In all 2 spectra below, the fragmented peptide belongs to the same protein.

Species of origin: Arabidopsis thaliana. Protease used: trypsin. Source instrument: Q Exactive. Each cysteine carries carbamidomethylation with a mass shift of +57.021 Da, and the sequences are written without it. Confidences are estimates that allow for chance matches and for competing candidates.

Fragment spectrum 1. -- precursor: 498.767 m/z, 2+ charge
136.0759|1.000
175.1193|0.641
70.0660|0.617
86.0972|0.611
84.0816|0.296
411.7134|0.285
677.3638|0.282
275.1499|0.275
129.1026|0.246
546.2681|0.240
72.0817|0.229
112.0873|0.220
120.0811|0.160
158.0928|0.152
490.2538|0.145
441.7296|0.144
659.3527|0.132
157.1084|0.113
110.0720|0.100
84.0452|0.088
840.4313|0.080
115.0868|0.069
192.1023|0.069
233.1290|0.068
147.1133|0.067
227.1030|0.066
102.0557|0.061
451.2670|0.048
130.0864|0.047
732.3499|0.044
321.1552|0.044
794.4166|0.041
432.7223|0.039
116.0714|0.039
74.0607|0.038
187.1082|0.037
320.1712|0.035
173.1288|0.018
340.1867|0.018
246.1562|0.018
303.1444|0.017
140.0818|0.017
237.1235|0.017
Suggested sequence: RYPELYR
Certainty: 0.99
Identified fragments: y1 at 175.12; y3 at 451.27; y5 at 677.36; y6 at 840.43; b2 at 320.17; b4 at 546.27; b5 at 659.35; b6^2 at 411.71; y1-18 at 157.11; y1-17 at 158.09; y2-17 at 321.16; b2-17 at 303.14; p-17^2 at 490.25; internal PE at 227.10; internal PEL at 340.19; P immonium at 70.07; E-18 immonium at 84.05; L/I immonium at 86.10; E immonium at 102.06; R-17 immonium at 112.09; Y immonium at 136.08

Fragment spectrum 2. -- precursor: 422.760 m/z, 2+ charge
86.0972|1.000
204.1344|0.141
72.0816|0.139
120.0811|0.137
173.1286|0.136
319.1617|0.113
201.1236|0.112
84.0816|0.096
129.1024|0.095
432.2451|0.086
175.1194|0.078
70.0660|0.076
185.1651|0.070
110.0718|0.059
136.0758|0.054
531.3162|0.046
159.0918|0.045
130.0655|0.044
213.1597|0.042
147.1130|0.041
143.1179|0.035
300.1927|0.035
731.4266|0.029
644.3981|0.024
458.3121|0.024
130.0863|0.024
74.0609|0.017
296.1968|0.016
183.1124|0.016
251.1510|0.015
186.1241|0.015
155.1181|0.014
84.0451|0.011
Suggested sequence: LSLVIDGK
Certainty: 0.99
Identified fragments: y1 at 147.11; y2 at 204.13; y3 at 319.16; y4 at 432.25; y5 at 531.32; y6 at 644.40; y7 at 731.43; b2 at 201.12; y1-18 at 129.10; y1-17 at 130.09; y2-18 at 186.12; b2-18 at 183.11; b3-18 at 296.20; a2 at 173.13; internal LV-28 at 185.17; internal LV at 213.16; internal SLV at 300.19; V immonium at 72.08; K-17 immonium at 84.08; L/I immonium at 86.10

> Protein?
Phospholipid-transporting ATPase 3 (ALA3, Q9XIE6).

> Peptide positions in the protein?
LSLVIDGK (784-791), RYPELYR (966-972).

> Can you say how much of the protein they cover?
15 of 1213 amino acid residues (1%).